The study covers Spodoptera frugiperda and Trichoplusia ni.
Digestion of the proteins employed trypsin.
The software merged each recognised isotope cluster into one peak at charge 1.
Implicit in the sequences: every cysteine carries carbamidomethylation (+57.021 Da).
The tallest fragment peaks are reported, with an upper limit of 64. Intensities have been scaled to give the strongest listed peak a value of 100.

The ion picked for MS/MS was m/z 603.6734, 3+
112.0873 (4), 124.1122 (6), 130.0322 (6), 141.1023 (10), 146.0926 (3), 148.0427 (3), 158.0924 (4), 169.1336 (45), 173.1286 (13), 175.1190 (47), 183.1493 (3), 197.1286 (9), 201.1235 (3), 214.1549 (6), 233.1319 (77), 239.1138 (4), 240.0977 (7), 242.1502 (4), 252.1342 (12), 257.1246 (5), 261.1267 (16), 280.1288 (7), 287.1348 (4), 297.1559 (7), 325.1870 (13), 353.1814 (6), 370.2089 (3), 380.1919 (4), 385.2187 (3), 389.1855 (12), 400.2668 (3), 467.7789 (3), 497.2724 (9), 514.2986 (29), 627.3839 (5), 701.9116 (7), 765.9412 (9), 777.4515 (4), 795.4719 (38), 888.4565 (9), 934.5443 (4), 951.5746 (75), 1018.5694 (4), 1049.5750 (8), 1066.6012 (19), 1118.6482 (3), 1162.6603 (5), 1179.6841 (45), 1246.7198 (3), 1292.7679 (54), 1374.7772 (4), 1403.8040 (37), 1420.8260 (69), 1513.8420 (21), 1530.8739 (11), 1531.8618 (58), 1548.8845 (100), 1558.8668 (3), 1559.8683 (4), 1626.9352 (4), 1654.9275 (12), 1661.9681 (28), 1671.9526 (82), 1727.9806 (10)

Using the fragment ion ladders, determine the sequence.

The neutral mass of the precursor (m/z 603.6734, 3+) is 1807.998 Da.

For the y series, read from the C-terminus and start from water plus a proton (19.018):
y1 175.1190: +156.1012 = R
y? 514.2986: +339.1796 = a gap (residues unknown)
y? 627.3839: +113.0853 = L/I
y? 795.4719: +168.0880 = maybe A + P; order not shown
y? 951.5746: +156.1027 = R
y? 1066.6012: +115.0266 = D
y? 1179.6841: +113.0829 = L/I
y? 1292.7679: +113.0838 = L/I
y? 1420.8260: +128.0581 = Q
y? 1548.8845: +128.0585 = Q
y? 1661.9681: +113.0836 = L/I
Intact peptide (MH+) less the final y ion: 147.04 = M(+15.99)

Stepping through the b ions from the N-terminus, beginning from a proton (1.007):
b2 261.1267: +260.1194 = maybe L/I + M(+15.99), or P + Y; order not shown
b3 389.1855: +128.0588 = Q

That gives M[Oxidation]LQQLLDR{168.0880}L{339.1796}R; these steps do not settle the rest. Mass does not tell L from I, so L stands for either.

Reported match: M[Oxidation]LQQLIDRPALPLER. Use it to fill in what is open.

- PA: calculated 168.090, observed 168.0880
- PLE: calculated 339.179, observed 339.1796
Calculated mass 1807.998 Da; observed 1807.998 Da.

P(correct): 99%
Assigned peaks:
112.09	R-17 immonium
158.09	y1-17
175.12	y1
197.13	b2-64
214.15	int(LQ-28)
233.13	a2
242.15	int(LQ)
257.12	int(QQ)
261.13	b2
287.13	y2-17
325.19	b3-64
370.21	int(LQQ)
385.22	int(IDR)
389.19	b3
467.78	y8-17^2+
497.27	y4-17
514.30	y4
627.38	y5
701.91	y12-18^2+
765.94	y13-18^2+
795.47	y7
934.54	y8-17
951.57	y8
1049.58	y9-17
1066.60	y9
1162.66	y10-17
1179.68	y10
1292.77	y11
1403.80	y12-17
1420.83	y12
1530.87	y13-18
1531.86	y13-17
1548.88	y13
1661.97	y14